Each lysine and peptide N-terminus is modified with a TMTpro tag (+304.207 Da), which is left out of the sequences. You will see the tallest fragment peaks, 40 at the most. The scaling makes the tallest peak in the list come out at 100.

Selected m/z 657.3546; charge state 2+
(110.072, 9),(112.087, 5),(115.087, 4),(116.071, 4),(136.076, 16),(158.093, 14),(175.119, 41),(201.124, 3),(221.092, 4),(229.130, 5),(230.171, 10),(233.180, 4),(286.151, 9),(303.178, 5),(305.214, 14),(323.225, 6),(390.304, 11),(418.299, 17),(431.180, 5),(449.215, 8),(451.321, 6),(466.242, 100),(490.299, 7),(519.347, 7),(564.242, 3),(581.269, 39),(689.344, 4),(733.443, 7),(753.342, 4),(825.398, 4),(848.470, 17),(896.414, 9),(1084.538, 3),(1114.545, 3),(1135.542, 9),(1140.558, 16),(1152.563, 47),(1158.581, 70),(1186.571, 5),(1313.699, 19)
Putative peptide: ITVDDYGAR
ID confidence: 99%
PTMs: only the fixed ones | Formula: C51[13C]7H93N13[15N]2O19 | Theoretical neutral mass: 1312.6948 Da | Explained intensity: 63% | Bonds covered: 6 of 8 | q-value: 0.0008 | Protein: Pikachurin (EGFLAM, Q63HQ2) | Location: 939-947 | Organism: Homo sapiens | Residues the ladder does not order: V3-D4, G7-A8
Peak assignments: 112.087 R-NH3 immonium | 136.076 Y immonium | 158.093 y1-NH3 | 175.119 y1 | 201.124 internal-TV | 221.092 internal-YG | 229.130 y2-NH3 | 286.151 y3-NH3 | 303.178 y3 | 305.214 tag ion | 390.304 a1 | 418.299 b1 | 431.180 internal-TVDD | 449.215 y4-NH3 | 466.242 y4 | 519.347 b2 | 564.242 y5-NH3 | 581.269 y5 | 733.443 b4 | 848.470 b5 | 896.414 y8 | 1313.699 parent

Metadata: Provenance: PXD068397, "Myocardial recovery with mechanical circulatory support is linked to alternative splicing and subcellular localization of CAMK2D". Taxonomy: Homo sapiens. The proteins had been digested by trypsin. Spectrometer: Q Exactive HF-X. These are deconvoluted peaks, so an ion of higher charge, the precursor included, can appear at its 1+ m/z.